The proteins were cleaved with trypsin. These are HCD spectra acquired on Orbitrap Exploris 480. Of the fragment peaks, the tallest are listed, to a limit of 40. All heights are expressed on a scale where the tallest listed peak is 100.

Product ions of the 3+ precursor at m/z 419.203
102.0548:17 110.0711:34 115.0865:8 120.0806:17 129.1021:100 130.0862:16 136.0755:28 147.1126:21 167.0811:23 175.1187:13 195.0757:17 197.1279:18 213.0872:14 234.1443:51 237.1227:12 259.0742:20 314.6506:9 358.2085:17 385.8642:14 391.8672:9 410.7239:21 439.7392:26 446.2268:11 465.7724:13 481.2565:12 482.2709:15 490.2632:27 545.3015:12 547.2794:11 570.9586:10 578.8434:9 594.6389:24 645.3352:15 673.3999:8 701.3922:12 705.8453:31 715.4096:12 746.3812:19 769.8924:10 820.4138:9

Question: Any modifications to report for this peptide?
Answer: Yes. Mods: oxidation on M2.

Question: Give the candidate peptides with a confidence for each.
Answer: EM[+15.9949]TYLRPDSK - high, 99%

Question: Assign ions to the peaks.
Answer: a1 (102.0548), y1-H2O (129.1021), y1-NH3 (130.0862), immonium Y (136.0755), y1 (147.1126), b2-CH4SO (213.0872), y2 (234.1443), b2-H2O (259.0742), y6²⁺ (358.2085), y7²⁺ (439.7392), y4 (446.2268), y8-H2O²⁺ (481.2565), int(LRPD) (482.2709), y8²⁺ (490.2632), y6 (715.4096), b6-CH4SO (746.3812)